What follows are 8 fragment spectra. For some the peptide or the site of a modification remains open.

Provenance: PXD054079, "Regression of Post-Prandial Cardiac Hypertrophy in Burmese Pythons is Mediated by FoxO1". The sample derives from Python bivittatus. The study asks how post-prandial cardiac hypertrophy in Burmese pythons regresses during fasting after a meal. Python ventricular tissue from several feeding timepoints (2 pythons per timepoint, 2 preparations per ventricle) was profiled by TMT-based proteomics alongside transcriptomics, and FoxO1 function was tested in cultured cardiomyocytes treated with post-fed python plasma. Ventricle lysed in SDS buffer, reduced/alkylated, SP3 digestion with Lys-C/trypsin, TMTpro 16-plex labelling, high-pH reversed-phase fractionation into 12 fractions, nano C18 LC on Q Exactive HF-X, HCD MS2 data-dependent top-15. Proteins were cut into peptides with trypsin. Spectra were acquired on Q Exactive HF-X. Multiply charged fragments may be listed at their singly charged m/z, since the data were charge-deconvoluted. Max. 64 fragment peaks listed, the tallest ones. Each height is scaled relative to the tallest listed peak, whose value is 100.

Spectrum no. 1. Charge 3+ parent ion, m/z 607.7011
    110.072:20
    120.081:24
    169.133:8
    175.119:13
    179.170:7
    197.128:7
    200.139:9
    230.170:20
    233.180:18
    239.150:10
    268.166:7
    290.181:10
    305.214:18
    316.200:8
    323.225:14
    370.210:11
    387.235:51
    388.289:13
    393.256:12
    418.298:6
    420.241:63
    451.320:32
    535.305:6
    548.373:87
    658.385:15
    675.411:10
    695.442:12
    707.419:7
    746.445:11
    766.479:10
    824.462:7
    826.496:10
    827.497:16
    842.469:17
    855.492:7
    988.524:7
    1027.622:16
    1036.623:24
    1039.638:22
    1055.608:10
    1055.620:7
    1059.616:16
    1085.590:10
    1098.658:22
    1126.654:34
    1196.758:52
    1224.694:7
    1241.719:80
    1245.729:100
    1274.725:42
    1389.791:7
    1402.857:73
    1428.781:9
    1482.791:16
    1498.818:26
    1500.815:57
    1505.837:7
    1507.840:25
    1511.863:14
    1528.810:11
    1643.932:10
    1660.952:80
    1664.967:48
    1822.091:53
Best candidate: [TMTpro]-DVRPSPVAFPK[TMTpro]
Chance of being right: 99%
Bonds covered: 6 of 10
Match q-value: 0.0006
Explained peaks:
mz,ion
451.320,y1
548.373,y2
695.442,y3
766.479,y4
420.241,b1
675.411,b3
1055.620,b7
1126.654,b8
658.385,b3-NH3
842.469,b5-NH3
1027.622,a7
1098.658,a8
268.166,int(PVA)
120.081,imm(F)
305.214,tag ion

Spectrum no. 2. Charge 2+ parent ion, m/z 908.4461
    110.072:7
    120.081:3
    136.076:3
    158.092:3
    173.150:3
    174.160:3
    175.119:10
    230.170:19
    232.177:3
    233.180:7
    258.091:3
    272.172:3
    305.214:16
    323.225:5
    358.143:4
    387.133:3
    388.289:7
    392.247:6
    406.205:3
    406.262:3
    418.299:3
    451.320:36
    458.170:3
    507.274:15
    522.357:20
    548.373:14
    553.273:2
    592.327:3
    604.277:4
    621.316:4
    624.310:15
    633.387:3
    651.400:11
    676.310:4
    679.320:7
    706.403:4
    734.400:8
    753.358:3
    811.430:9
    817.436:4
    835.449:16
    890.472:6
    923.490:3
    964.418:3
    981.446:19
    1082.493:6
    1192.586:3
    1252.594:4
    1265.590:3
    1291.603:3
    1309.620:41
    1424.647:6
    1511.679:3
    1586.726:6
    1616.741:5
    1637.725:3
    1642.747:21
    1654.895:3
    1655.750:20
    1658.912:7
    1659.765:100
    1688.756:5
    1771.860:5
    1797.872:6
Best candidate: [TMTpro]-SDGGLTPMEAFSGSR
Chance of being right: 99%
Bonds covered: 11 of 14
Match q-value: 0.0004
Explained peaks:
mz,ion
175.119,y1
406.205,y4
553.273,y5
624.310,y6
753.358,y7
981.446,y9
1082.493,y10
1252.594,y12
1309.620,y13
1424.647,y14
392.247,b1
507.274,b2
621.316,b4
734.400,b5
835.449,b6
1192.586,b9
158.092,y1-NH3
964.418,y9-NH3
1291.603,y13-H2O
817.436,b6-H2O
706.403,a5
358.143,int(PME)
120.081,imm(F)
305.214,tag ion

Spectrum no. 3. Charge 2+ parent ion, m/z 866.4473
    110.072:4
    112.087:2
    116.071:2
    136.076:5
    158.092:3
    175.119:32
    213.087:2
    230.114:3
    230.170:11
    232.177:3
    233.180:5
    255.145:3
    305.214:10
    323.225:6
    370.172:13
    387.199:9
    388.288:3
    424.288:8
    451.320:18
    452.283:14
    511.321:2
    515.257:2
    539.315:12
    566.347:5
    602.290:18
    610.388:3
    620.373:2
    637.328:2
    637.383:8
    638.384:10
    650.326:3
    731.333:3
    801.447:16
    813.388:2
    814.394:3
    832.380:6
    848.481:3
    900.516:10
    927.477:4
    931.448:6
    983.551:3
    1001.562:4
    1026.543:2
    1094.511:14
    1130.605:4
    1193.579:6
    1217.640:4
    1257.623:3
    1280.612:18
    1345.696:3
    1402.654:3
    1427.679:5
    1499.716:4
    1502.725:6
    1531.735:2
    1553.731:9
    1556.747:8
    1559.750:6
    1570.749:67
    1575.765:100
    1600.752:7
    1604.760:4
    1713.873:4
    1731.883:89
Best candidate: [TMTpro]-FSVYVTESQPDR
Chance of being right: 99%
Bonds covered: 10 of 11
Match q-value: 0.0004
Explained peaks:
mz,ion
175.119,y1
387.199,y3
515.257,y4
602.290,y5
731.333,y6
832.380,y7
931.448,y8
1094.511,y9
1193.579,y10
1280.612,y11
452.283,b1
539.315,b2
638.384,b3
801.447,b4
900.516,b5
1001.562,b6
1130.605,b7
1217.640,b8
1345.696,b9
158.092,y1-NH3
370.172,y3-NH3
620.373,b3-H2O
983.551,b6-H2O
424.288,a1
511.321,a2
610.388,a3
1731.883,precursor
112.087,imm(R-NH3)
136.076,imm(Y)
305.214,tag ion

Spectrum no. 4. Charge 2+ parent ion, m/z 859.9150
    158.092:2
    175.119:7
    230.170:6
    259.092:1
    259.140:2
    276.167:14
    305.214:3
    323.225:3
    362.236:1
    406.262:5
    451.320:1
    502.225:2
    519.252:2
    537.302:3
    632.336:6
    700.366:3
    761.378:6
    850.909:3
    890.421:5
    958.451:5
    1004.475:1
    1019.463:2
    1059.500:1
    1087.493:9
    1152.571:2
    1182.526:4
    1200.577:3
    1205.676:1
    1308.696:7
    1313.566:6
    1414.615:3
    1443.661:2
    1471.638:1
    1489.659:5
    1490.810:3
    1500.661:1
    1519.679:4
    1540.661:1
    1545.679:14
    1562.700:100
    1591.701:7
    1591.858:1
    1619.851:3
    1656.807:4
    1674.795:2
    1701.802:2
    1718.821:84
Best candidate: [TMTpro]-TMYEEEINETR
Chance of being right: 99%
Bonds covered: 9 of 10
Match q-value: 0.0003
Explained peaks:
mz,ion
175.119,y1
276.167,y2
519.252,y4
632.336,y5
761.378,y6
890.421,y7
1019.463,y8
1182.526,y9
1313.566,y10
406.262,b1
537.302,b2
700.366,b3
958.451,b5
1087.493,b6
1200.577,b7
1443.661,b9
158.092,y1-NH3
259.140,y2-NH3
502.225,y4-NH3
1059.500,a6
850.909,precursor-H2O 2+
1718.821,precursor
305.214,tag ion

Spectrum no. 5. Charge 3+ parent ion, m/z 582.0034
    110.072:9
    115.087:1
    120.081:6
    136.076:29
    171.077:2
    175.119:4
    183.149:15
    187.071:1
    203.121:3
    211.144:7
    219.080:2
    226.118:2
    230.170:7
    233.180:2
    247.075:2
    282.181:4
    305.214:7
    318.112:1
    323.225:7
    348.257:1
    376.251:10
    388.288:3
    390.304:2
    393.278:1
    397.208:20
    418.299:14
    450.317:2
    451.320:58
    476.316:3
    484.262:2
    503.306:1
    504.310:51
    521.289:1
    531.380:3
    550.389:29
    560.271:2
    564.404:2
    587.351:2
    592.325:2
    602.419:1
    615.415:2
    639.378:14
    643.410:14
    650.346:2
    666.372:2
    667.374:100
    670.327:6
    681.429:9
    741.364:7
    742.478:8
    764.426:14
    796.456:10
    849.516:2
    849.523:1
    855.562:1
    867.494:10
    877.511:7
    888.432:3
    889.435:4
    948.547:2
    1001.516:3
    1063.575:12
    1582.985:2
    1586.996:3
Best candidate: [TMTpro]-AQYPIADMVK[TMTpro]
Chance of being right: 99%
Bonds covered: 9 of 9
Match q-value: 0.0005
Explained peaks:
mz,ion
451.320,y1
550.389,y2
681.429,y3
796.456,y4
867.494,y5
376.251,b1
504.310,b2
667.374,b3
764.426,b4
877.511,b5
948.547,b6
1063.575,b7
650.346,b3-NH3
348.257,a1
476.316,a2
639.378,a3
849.516,a5
183.149,int(PI-CO)
187.071,int(AD)
211.144,int(PI)
219.080,int(DM-CO)
247.075,int(DM)
282.181,int(PIA)
318.112,int(ADM)
397.208,int(PIAD)
136.076,imm(Y)
305.214,tag ion

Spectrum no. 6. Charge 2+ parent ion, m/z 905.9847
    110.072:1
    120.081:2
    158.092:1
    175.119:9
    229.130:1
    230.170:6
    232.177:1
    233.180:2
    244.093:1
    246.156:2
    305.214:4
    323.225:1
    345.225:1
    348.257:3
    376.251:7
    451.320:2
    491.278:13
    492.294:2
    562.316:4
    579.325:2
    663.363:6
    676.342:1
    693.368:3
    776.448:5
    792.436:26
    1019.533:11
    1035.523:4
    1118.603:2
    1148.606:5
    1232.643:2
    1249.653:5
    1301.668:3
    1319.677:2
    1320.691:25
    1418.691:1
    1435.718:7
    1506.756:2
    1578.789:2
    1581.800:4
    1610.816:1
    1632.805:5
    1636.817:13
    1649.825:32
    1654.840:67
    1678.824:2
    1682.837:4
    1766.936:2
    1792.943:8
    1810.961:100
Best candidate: [TMTpro]-ADATLQDVNSFVAR
Chance of being right: 99%
Bonds covered: 12 of 13
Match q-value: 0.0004
Explained peaks:
mz,ion
175.119,y1
246.156,y2
345.225,y3
492.294,y4
579.325,y5
693.368,y6
792.436,y7
1035.523,y9
1148.606,y10
1249.653,y11
1320.691,y12
1435.718,y13
376.251,b1
491.278,b2
562.316,b3
663.363,b4
776.448,b5
1019.533,b7
1118.603,b8
1232.643,b9
1319.677,b10
158.092,y1-NH3
229.130,y2-NH3
676.342,y6-NH3
1418.691,y13-NH3
1301.668,b10-H2O
348.257,a1
1810.961,precursor
120.081,imm(F)
305.214,tag ion

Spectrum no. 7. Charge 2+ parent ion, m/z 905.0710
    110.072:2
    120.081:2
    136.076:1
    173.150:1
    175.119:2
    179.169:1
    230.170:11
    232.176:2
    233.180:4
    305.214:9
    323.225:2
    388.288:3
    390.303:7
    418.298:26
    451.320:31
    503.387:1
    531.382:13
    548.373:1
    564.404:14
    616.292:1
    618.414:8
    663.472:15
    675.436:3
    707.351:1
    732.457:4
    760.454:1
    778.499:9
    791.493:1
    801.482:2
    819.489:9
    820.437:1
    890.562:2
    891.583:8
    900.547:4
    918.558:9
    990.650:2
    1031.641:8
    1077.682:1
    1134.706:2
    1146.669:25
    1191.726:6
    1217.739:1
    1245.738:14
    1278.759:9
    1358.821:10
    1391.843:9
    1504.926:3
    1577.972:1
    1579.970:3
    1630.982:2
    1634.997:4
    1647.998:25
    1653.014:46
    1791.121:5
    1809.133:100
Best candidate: [TMTpro]-LLSGGSVLDVIK[TMTpro]
Chance of being right: 99%
Bonds covered: 11 of 11
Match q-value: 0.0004
Explained peaks:
mz,ion
451.320,y1
564.404,y2
663.472,y3
778.499,y4
891.583,y5
990.650,y6
1077.682,y7
1134.706,y8
1191.726,y9
1278.759,y10
1391.843,y11
418.298,b1
531.382,b2
618.414,b3
675.436,b4
732.457,b5
819.489,b6
918.558,b7
1031.641,b8
1146.669,b9
1245.738,b10
1358.821,b11
801.482,b6-H2O
900.547,b7-H2O
390.303,a1
503.387,a2
791.493,a6
890.562,a7
1217.739,a10
1809.133,precursor
305.214,tag ion

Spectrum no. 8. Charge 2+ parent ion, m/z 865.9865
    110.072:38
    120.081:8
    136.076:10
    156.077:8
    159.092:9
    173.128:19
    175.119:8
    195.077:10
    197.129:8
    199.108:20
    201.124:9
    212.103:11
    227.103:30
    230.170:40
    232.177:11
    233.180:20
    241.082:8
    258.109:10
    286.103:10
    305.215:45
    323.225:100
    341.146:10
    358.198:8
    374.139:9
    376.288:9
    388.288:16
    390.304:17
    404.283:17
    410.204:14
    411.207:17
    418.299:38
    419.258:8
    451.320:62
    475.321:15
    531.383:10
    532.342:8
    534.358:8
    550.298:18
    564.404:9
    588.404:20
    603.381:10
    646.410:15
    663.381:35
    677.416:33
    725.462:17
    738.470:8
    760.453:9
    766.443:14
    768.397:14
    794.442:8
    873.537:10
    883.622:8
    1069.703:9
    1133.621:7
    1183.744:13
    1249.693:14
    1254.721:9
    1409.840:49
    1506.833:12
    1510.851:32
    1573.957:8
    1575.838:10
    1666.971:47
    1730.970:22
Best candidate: [TMTpro]-ILDNLMEM[Oxidation]K[TMTpro]
Chance of being right: 80%
Could also be: [TMTpro]-ILDNLM[Oxidation]EMK[TMTpro] (confidence 10%)
Positional isomers that this scan does not fully resolve.
Explained peaks for the first candidate:
mz,ion
451.320,y1
418.299,b1
531.383,b2
646.410,b3
760.453,b4
873.537,b5
1133.621,b7
534.358,y2-CH4SO
794.442,y4-CH4SO
390.304,a1
1730.970,precursor
305.215,tag ion